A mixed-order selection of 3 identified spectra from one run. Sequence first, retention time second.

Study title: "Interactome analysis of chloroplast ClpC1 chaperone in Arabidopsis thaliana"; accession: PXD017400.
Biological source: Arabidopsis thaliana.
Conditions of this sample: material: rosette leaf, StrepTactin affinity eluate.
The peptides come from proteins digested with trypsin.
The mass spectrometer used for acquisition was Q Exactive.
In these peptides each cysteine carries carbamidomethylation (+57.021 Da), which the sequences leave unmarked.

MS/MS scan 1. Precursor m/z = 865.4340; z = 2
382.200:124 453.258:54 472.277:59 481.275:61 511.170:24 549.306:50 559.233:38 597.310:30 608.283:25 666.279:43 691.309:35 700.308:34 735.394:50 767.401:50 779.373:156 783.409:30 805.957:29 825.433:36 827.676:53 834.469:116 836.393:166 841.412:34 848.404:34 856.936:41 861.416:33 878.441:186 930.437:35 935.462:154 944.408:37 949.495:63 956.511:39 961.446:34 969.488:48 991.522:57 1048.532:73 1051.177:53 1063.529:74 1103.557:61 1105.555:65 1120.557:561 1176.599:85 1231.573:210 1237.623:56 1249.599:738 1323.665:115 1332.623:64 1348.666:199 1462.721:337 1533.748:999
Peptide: PVANVEGNDVWNFLR
Confidence in the match: highly likely
Other candidates: none close
Interpreted peaks:
y4: 549.306
y5: 735.394
y6: 834.469
y7: 949.495
y8: 1063.529
y9: 1120.557
y10: 1249.599
y11: 1348.666
y12: 1462.721
y13: 1533.748
b5: 481.275
y10-H2O: 1231.573
precursor-NH3++: 856.936
Recorded at 40.2 min

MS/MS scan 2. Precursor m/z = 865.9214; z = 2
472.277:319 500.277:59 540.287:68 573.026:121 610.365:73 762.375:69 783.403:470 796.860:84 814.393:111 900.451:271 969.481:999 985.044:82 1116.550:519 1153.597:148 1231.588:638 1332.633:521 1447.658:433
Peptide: AVLDTN[Deamidated]FWGSVYTTR
Confidence in the match: highly likely
Other candidates: none close
Interpreted peaks:
y4: 540.287
y7: 783.403
y8: 969.481
y9: 1116.550
y10: 1231.588
y11: 1332.633
y12: 1447.658
b5: 500.277
b7: 762.375
a5: 472.277
Recorded at 39.7 min

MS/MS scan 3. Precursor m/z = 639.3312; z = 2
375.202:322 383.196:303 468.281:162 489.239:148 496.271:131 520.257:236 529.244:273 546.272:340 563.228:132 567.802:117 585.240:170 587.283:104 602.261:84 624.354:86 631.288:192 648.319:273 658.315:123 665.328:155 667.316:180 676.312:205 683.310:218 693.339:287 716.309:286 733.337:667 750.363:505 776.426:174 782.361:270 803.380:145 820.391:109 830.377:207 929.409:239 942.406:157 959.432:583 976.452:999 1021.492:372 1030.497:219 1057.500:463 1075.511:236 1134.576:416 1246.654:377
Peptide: NIFNGFGPEVIA
Confidence in the match: almost certain
Other candidates: none close
Interpreted peaks:
b3: 375.202
b4: 489.239
b5: 546.272
b6: 693.339
b7: 750.363
b9: 976.452
b10: 1075.511
b5-NH3: 529.244
b6-NH3: 676.312
b7-NH3: 733.337
b8-NH3: 830.377
b9-NH3: 959.432
b10-H2O: 1057.500
Recorded at 44.3 min